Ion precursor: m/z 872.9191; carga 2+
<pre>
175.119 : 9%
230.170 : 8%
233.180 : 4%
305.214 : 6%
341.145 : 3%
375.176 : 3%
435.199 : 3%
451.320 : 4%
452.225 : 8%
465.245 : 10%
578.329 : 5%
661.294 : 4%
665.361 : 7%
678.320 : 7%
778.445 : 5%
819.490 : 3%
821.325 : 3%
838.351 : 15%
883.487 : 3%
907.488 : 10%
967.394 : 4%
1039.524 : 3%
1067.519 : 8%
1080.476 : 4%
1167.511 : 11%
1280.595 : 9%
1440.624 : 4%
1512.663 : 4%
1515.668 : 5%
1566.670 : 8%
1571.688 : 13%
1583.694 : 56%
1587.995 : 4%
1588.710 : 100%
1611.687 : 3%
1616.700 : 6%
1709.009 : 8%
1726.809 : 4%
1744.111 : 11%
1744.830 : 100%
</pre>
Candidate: (tmtpro)-C(cam)LSLEC(cam)PENYR, probability 99%
Modifications: a TMTpro tag on the N-terminus, carbamidomethylation on C1 and carbamidomethylation on C6
Molecular formula: C67[13C]7H118N18[15N]2O24S2
Calculated mass: 1743.8245 Da
Precursor error: -0.5 ppm
Matched intensity: 48%
Bond coverage: 8 of 10
Source protein: Fibulin-1 (FBLN1, A0A9F5IV33)
Protein positions: 552-562
Ions assigned: 175.119 [y1+], 305.214 [cleaved tag], 341.145 [PEN internal], 435.199 [y3-NH3+], 452.225 [y3+], 465.245 [b1+], 578.329 [b2+], 661.294 [y5-NH3+], 665.361 [b3+], 678.320 [y5+], 778.445 [b4+], 821.325 [y6-NH3+], 838.351 [y6+], 907.488 [b5+], 967.394 [y7+], 1039.524 [a6+], 1067.519 [b6+], 1080.476 [y8+], 1167.511 [y9+], 1280.595 [y10+], 1744.830 [parent+]

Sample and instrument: The sample comes from Python bivittatus. Conditions of this sample: material: heart ventricle tissue; mixed: pooled feeding timepoints (TMT multiplex). The protease used was trypsin. The instrument was Q Exactive HF-X. Processing: isotope clusters collapsed and converted to charge 1; other peaks left as measured.